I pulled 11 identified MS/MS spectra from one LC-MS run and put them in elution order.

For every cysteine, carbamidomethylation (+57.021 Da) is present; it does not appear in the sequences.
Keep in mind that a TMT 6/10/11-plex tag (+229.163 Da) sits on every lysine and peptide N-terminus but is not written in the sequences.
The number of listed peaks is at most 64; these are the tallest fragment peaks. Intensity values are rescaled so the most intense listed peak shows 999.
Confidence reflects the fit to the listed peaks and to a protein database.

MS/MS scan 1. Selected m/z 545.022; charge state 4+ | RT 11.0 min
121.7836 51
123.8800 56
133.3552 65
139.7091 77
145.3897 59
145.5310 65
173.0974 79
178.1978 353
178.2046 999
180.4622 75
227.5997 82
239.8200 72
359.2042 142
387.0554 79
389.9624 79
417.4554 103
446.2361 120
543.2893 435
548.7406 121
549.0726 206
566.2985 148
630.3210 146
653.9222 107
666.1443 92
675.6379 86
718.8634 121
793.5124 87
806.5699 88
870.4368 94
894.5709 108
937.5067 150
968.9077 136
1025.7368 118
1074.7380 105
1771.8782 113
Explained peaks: [(359.2042, "y3 +PSR"), (446.2361, "y4 +S"), (543.2893, "y5 +P"), (630.3210, "y6 +S"), (937.5067, "b7"), (566.2985, "b9(2+) +HG")]
Shortlist:
1. QSLGHGQHGSGSGQSPSPSR (fairly confident)
Chemical formula: C85[13C]4H142N31[15N]O32; Protein: Hornerin (HRNR, Q86YZ3)

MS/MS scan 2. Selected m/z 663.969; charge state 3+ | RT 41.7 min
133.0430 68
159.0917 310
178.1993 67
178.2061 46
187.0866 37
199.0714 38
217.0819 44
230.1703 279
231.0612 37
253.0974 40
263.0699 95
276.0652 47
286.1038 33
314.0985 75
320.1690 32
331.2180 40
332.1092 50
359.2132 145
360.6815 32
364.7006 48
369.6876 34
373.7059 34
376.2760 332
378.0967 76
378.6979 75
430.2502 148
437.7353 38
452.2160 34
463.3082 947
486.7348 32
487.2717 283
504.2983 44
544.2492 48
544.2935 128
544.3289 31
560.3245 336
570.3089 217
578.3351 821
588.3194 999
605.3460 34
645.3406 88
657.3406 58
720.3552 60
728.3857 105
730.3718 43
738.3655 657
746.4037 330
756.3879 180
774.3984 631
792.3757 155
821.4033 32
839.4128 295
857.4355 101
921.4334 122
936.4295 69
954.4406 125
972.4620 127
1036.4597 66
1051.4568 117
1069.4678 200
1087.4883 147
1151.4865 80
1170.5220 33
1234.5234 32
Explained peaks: [(376.2760, "y1 +K"), (463.3082, "y2 +S"), (578.3351, "y3 +D"), (738.3655, "y4 +C"), (369.6876, "y4(2+)"), (839.4128, "y5 +T"), (954.4406, "y6 +D"), (1069.4678, "y7 +D"), (359.2132, "b1 +E"), (430.2502, "b2 +A"), (487.2717, "b3 +G"), (588.3194, "b4 +T"), (774.3984, "b5 +W"), (921.4334, "b6 +M[Oxidation]"), (1036.4597, "b7 +D"), (1151.4865, "b8 +D"), (560.3245, "y3-18"), (720.3552, "y4-18"), (360.6815, "y4-18(2+)"), (821.4033, "y5-18"), (936.4295, "y6-18"), (1051.4568, "y7-18"), (570.3089, "b4-18"), (756.3879, "b5-18"), (857.4355, "b6-64"), (972.4620, "b7-64"), (1087.4883, "b8-64"), (1234.5234, "b9-18"), (331.2180, "a1"), (746.4037, "a5"), (199.0714, "internal DT-18"), (217.0819, "internal DT"), (231.0612, "internal DD"), (263.0699, "internal M[Oxidation]D"), (276.0652, "internal CD"), (314.0985, "internal DDT-18"), (332.1092, "internal DDT"), (378.0967, "internal M[Oxidation]DD"), (133.0430, "C(cam) immonium"), (159.0917, "W immonium"), (230.1703, "intact tag")]
Shortlist:
1. EAGTWM[Oxidation]DDTCDSK (confident)
Chemical formula: C76[13C]8H130N18[15N]2O31S2; Protein: Macrophage mannose receptor 1 (Mrc1, Q61830); Protein positions: 1061-1073

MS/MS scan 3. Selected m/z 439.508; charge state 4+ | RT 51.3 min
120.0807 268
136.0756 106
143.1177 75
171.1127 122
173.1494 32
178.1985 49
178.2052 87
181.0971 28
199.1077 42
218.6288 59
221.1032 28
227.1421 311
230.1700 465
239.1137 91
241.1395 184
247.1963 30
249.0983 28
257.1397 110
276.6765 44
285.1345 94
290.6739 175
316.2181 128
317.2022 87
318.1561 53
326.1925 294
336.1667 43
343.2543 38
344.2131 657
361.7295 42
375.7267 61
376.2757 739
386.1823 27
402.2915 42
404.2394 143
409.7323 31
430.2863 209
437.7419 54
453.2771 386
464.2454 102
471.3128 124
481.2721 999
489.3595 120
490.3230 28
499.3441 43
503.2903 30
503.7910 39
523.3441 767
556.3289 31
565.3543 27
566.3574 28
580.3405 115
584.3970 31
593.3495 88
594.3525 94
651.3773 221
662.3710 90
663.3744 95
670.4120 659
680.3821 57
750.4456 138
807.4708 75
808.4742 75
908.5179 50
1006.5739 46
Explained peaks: [(376.2757, "y1 +K"), (523.3441, "y2 +F"), (670.4120, "y3 +F"), (807.4708, "y4 +H"), (404.2394, "y4(2+)"), (908.5179, "y5 +T"), (503.2903, "y6(2+) +P"), (344.2131, "b1 +N"), (481.2721, "b2 +H"), (241.1395, "b2(2+)"), (580.3405, "b3 +V"), (290.6739, "b3(2+)"), (651.3773, "b4 +A"), (326.1925, "b4(2+)"), (750.4456, "b5 +V"), (375.7267, "b5(2+)"), (464.2454, "b2-17"), (316.2181, "a1"), (453.2771, "a2"), (143.1177, "internal VA-28"), (171.1127, "internal VA"), (181.0971, "internal PT-18"), (199.1077, "internal PT"), (221.1032, "internal TH-18"), (239.1137, "internal TH"), (257.1397, "internal HF-28"), (285.1345, "internal HF"), (318.1561, "internal PTH-18"), (336.1667, "internal PTH"), (386.1823, "internal THF"), (120.0807, "F immonium"), (230.1700, "intact tag"), (808.4742, "y4+i")]
Shortlist:
1. NHVAVPTHFFK (confident)
Chemical formula: C78[13C]8H129N19[15N]2O18; Protein: Endonuclease G, mitochondrial (Endog, O08600); Protein positions: 218-228

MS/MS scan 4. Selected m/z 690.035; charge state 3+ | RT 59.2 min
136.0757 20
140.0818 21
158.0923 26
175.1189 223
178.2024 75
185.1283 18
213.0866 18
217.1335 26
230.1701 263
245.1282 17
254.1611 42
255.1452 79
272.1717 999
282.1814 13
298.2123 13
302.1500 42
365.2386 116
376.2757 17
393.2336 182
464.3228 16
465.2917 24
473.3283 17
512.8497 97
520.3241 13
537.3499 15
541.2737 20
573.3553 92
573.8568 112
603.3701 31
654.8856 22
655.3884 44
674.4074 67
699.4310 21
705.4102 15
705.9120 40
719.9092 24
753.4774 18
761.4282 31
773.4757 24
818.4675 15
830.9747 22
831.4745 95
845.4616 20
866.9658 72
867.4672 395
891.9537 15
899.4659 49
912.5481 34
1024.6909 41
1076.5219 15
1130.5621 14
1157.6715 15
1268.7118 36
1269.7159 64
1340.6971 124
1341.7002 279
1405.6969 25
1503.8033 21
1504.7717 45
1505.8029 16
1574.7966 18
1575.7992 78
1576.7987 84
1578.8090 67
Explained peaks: [(175.1189, "y1 +R"), (272.1717, "y2 +P"), (1578.8090, "y13"), (393.2336, "b1 +Y"), (603.3701, "b3 +PL"), (674.4074, "b4 +A"), (773.4757, "b5 +V"), (465.2917, "b6(2+) +R"), (158.0923, "y1-17"), (254.1611, "y2-18"), (255.1452, "y2-17"), (912.5481, "b6-17"), (365.2386, "a1"), (185.1283, "internal LA"), (213.0866, "internal PD"), (217.1335, "internal PF-28"), (245.1282, "internal PF"), (282.1814, "internal PLA"), (537.3499, "internal PLAVR"), (136.0757, "Y immonium"), (230.1701, "intact tag")]
Shortlist:
1. YPLAVRPFYTM[Oxidation]PDPR (fairly confident)
Chemical formula: C94[13C]4H147N22[15N]O24S; Protein: Aspartate--tRNA ligase, cytoplasmic (Dars1, Q922B2); Protein positions: 394-408

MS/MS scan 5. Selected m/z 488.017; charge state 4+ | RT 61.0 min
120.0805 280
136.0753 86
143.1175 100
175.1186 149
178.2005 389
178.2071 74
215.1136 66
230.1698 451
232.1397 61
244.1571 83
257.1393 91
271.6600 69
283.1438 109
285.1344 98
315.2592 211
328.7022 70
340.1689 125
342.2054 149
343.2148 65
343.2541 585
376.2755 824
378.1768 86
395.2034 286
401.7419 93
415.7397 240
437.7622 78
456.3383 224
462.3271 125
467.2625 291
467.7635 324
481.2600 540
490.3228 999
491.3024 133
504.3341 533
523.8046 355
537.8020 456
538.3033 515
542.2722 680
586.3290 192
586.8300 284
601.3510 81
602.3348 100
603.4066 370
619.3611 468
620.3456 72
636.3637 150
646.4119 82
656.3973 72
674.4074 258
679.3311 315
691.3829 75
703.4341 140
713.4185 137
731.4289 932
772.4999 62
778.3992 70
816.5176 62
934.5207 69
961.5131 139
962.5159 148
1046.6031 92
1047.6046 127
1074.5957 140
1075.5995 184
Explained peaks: [(175.1186, "y1 +R"), (232.1397, "y2 +G"), (395.2034, "y3 +Y"), (542.2722, "y4 +F"), (679.3311, "y5 +H"), (340.1689, "y5(2+)"), (778.3992, "y6 +V"), (342.2054, "b4(2+)"), (415.7397, "b5(2+) +F"), (961.5131, "b6 +M"), (481.2600, "b6(2+)"), (1074.5957, "b7 +L"), (537.8020, "b7(2+)"), (586.3290, "b8(2+) +P"), (215.1136, "y2-17"), (378.1768, "y3-17"), (1046.6031, "a7"), (120.0805, "F immonium"), (136.0753, "Y immonium"), (230.1698, "intact tag"), (538.3033, "b7(2+)+i"), (962.5159, "b6+i"), (1075.5995, "b7+i")]
Shortlist:
1. ARPEFMLPVHFYGR (confident)
Chemical formula: C89[13C]4H138N23[15N]O20S; Protein: Glycogen phosphorylase, liver form (Pygl, Q9ET01); Protein positions: 193-206

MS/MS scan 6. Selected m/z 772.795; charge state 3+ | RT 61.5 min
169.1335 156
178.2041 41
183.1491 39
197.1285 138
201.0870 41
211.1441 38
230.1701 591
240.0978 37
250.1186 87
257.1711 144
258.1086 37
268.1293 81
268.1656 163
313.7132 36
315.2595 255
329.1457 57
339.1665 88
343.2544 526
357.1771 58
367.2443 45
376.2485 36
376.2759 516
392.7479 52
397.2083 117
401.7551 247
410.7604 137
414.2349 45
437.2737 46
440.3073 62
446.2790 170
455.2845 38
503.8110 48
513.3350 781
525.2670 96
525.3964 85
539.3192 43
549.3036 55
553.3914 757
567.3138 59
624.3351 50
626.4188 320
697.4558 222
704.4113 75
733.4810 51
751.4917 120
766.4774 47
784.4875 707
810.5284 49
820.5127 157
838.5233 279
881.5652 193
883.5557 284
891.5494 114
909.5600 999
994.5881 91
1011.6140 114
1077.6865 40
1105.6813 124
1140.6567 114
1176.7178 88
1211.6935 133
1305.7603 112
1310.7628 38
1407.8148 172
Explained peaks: [(376.2759, "y1 +K"), (513.3350, "y2 +H"), (257.1711, "y2(2+)"), (626.4188, "y3 +L"), (313.7132, "y3(2+)"), (697.4558, "y4 +A"), (784.4875, "y5 +S"), (392.7479, "y5(2+)"), (883.5557, "y6 +V"), (1011.6140, "y7 +Q"), (1140.6567, "y8 +E"), (1211.6935, "y9 +A"), (1310.7628, "y10 +V"), (1407.8148, "y11 +P"), (704.4113, "y11(2+)"), (343.2544, "b1 +I"), (440.3073, "b2 +P"), (553.3914, "b3 +L"), (751.4917, "b5 +PT"), (838.5233, "b6 +S"), (909.5600, "b7 +A"), (1105.6813, "b9 +PV"), (1176.7178, "b10 +A"), (1305.7603, "b11 +E"), (766.4774, "y5-18"), (994.5881, "y7-17"), (733.4810, "b5-18"), (820.5127, "b6-18"), (891.5494, "b7-18"), (315.2595, "a1"), (525.3964, "a3"), (810.5284, "a6"), (881.5652, "a7"), (1077.6865, "a9"), (169.1335, "internal PV-28"), (183.1491, "internal PL-28"), (197.1285, "internal PV"), (201.0870, "internal AE"), (211.1441, "internal PL"), (240.0978, "internal EQ-18"), (258.1086, "internal EQ"), (268.1656, "internal APV"), (329.1457, "internal AEQ"), (339.1665, "internal EQV-18"), (357.1771, "internal EQV"), (397.2083, "internal PVAE"), (525.2670, "internal PVAEQ"), (567.3138, "internal PLPTSA"), (624.3351, "internal PVAEQV"), (230.1701, "intact tag")]
Shortlist:
1. IPLPTSAPVAEQVSALHK (confident)
Chemical formula: C100[13C]8H180N24[15N]2O29; Protein: Beta-ureidopropionase (Upb1, Q8VC97); Protein positions: 81-98

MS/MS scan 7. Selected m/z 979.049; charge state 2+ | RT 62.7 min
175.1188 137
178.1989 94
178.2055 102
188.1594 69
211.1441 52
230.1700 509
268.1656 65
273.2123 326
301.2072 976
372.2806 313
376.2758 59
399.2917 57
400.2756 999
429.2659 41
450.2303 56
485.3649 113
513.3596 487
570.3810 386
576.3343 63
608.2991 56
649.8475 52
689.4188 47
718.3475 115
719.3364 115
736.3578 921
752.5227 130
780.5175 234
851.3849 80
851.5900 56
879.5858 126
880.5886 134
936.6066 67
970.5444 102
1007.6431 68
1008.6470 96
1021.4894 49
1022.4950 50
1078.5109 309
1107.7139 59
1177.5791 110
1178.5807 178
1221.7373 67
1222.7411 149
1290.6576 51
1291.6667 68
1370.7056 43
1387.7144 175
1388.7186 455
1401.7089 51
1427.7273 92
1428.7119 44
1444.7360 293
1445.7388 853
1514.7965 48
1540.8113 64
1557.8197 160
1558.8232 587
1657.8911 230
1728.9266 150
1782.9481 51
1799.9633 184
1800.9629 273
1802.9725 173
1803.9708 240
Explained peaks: [(175.1188, "y1 +R"), (450.2303, "y4 +SST"), (608.2991, "y6 +GT"), (736.3578, "y7 +Q"), (851.3849, "y8 +D"), (1021.4894, "y10 +AV"), (1078.5109, "y11 +G"), (1177.5791, "y12 +V"), (1290.6576, "y13 +L"), (1387.7144, "y14 +P"), (1444.7360, "y15 +G"), (1557.8197, "y16 +L"), (301.2072, "b1 +A"), (400.2756, "b2 +V"), (513.3596, "b3 +L"), (570.3810, "b4 +G"), (780.5175, "b6 +PL"), (879.5858, "b7 +V"), (936.6066, "b8 +G"), (1007.6431, "b9 +A"), (1221.7373, "b11 +VD"), (718.3475, "y7-18"), (719.3364, "y7-17"), (273.2123, "a1"), (372.2806, "a2"), (485.3649, "a3"), (752.5227, "a6"), (851.5900, "a7"), (211.1441, "internal PL"), (268.1656, "internal LGP"), (230.1700, "intact tag"), (880.5886, "b7+i"), (1022.4950, "y10+i"), (1291.6667, "y13+i")]
Shortlist:
1. AVLGPLVGAVDQGTSSTR (confident)
Chemical formula: C81[13C]4H146N23[15N]O28

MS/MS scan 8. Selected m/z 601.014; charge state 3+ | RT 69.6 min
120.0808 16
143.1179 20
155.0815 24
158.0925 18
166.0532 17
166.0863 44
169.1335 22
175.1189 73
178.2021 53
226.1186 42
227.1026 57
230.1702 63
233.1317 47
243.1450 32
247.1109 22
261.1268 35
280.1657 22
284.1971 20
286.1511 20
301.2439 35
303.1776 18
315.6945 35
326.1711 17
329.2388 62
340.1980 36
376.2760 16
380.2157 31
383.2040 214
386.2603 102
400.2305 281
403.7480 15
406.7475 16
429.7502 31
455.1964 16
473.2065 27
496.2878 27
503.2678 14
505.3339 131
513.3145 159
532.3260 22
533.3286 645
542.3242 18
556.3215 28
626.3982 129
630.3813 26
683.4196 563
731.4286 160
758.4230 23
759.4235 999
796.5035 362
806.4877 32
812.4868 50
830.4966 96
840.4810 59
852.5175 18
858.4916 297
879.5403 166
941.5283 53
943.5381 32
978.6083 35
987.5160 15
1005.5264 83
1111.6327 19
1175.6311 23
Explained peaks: [(175.1189, "y1 +R"), (303.1776, "y3 +GA"), (400.2305, "y4 +P"), (513.3145, "y5 +L"), (626.3982, "y6 +I"), (683.4196, "y7 +G"), (796.5035, "y8 +L"), (943.5381, "y9 +M[Oxidation]"), (329.2388, "b1 +V"), (386.2603, "b2 +G"), (533.3286, "b3 +F"), (630.3813, "b4 +P"), (759.4235, "b5 +E"), (858.4916, "b6 +V"), (1005.5264, "b7 +M[Oxidation]"), (1175.6311, "b9 +LG"), (158.0925, "y1-17"), (286.1511, "y3-17"), (383.2040, "y4-17"), (496.2878, "y5-17"), (879.5403, "y9-64"), (978.6083, "y10-64"), (840.4810, "b6-18"), (941.5283, "b7-64"), (987.5160, "b7-18"), (1111.6327, "b9-64"), (301.2439, "a1"), (505.3339, "a3"), (731.4286, "a5"), (830.4966, "a6"), (155.0815, "internal PG"), (226.1186, "internal PGA"), (227.1026, "internal PE"), (233.1317, "internal M[Oxidation]L-28"), (247.1109, "internal VM[Oxidation]"), (261.1268, "internal M[Oxidation]L"), (284.1971, "internal LGI"), (326.1711, "internal PEV"), (473.2065, "internal PEVM[Oxidation]"), (120.0808, "F immonium"), (230.1702, "intact tag")]
Shortlist:
1. VGFPEVM[Oxidation]LGILPGAR (confident)
Chemical formula: C80[13C]4H138N19[15N]O21S; Protein: Peroxisomal bifunctional enzyme (Ehhadh, Q9DBM2); Protein positions: 118-132

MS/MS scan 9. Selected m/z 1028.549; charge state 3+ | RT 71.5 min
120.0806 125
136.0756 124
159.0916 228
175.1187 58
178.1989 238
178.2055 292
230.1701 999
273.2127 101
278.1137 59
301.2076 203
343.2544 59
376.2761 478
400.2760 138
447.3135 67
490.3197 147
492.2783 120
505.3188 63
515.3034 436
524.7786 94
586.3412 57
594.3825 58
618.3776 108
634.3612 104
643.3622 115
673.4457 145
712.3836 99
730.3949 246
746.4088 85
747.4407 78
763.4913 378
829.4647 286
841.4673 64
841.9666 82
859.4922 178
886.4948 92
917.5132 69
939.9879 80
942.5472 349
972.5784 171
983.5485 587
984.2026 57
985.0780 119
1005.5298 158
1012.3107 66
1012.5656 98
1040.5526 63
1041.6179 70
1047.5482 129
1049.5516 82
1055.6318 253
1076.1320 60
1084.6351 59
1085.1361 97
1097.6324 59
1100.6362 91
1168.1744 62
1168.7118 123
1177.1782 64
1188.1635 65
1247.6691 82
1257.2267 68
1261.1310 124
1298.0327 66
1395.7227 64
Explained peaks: [(376.2761, "y1 +K"), (505.3188, "y2 +E"), (634.3612, "y3 +E"), (747.4407, "y4 +I"), (343.2544, "b1 +I"), (746.4088, "b5"), (859.4922, "b6 +L"), (972.5784, "b7 +L"), (1100.6362, "b8 +Q"), (917.5132, "y6-64"), (1247.6691, "y10-64"), (230.1701, "intact tag")]
Shortlist:
1. IVCSGLLQASSSNLISGSVM[Oxidation]SIEEK (fairly confident)
Chemical formula: C125[13C]8H229N31[15N]2O45S2; Protein: Prenylcysteine oxidase 1 (Pcyox1, Q9CQF9); Protein positions: 256-280

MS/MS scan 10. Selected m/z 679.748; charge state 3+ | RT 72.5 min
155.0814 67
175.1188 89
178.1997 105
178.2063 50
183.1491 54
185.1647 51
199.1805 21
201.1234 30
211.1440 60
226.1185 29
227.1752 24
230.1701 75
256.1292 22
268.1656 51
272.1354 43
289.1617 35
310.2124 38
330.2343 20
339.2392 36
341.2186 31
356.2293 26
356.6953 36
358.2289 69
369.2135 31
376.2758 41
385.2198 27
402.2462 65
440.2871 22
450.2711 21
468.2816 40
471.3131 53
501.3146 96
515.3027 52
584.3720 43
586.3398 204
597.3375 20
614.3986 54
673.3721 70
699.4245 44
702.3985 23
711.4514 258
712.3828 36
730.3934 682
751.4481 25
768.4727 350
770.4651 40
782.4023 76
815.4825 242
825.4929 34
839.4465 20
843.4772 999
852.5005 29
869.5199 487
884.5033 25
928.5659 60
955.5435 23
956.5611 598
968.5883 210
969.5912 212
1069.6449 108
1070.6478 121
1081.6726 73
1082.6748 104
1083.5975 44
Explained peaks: [(175.1188, "y1 +R"), (289.1617, "y2 +N"), (402.2462, "y3 +I"), (501.3146, "y4 +V"), (614.3986, "y5 +L"), (711.4514, "y6 +P"), (356.2293, "y6(2+)"), (768.4727, "y7 +G"), (869.5199, "y8 +T"), (968.5883, "y9 +V"), (1081.6726, "y10 +L"), (358.2289, "b1 +Q"), (471.3131, "b2 +L"), (586.3398, "b3 +D"), (673.3721, "b4 +S"), (730.3934, "b5 +G"), (843.4772, "b6 +L"), (956.5611, "b7 +L"), (1069.6449, "b8 +L"), (272.1354, "y2-17"), (385.2198, "y3-17"), (751.4481, "y7-17"), (852.5005, "y8-17"), (712.3828, "b5-18"), (330.2343, "a1"), (702.3985, "a5"), (815.4825, "a6"), (928.5659, "a7"), (155.0814, "internal GP"), (183.1491, "internal PL-28"), (199.1805, "internal LL-28"), (201.1234, "internal VT"), (211.1440, "internal PL"), (227.1752, "internal LL"), (256.1292, "internal TGP"), (268.1656, "internal GPL"), (310.2124, "internal PLV"), (369.2135, "internal TGPL"), (440.2871, "internal LVIN"), (230.1701, "intact tag"), (969.5912, "y9+i"), (1070.6478, "b8+i")]
Shortlist:
1. QLDSGLLLVTGPLVINR (confident)
Chemical formula: C89[13C]4H162N23[15N]O26; Protein: Large ribosomal subunit protein eL6 (Rpl6, P47911); Protein positions: 175-191

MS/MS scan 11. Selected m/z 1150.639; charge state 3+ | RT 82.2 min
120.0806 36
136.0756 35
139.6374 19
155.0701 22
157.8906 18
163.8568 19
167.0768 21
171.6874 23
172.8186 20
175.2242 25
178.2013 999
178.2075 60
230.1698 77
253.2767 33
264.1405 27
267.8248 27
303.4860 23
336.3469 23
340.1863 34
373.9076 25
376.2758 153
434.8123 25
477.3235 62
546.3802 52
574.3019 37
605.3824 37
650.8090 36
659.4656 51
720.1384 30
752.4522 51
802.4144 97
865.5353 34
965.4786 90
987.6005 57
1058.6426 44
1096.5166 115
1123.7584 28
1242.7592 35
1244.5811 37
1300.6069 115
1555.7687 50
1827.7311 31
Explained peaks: [(376.2758, "y1 +K"), (546.3802, "y3 +GI"), (659.4656, "y4 +L"), (987.6005, "y7 +AQE"), (1058.6426, "y8 +A"), (1242.7592, "y10 +AL"), (574.3019, "b3 +TQD"), (802.4144, "b5 +VE"), (965.4786, "b6 +Y"), (1096.5166, "b7 +M"), (1300.6069, "b9 +FG"), (1555.7687, "b12 +VVG"), (120.0806, "F immonium"), (136.0756, "Y immonium"), (230.1698, "intact tag")]
Shortlist:
1. TQDVEYMFGVVGIPVTEIALAAQELGIK (fairly confident)
Chemical formula: C152[13C]8H259N33[15N]2O46S

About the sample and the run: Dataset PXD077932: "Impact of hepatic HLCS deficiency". Sample organism: Mus musculus. Peptides were produced with trypsin as the protease. Fragmentation: HCD; instrument: Orbitrap Fusion Lumos.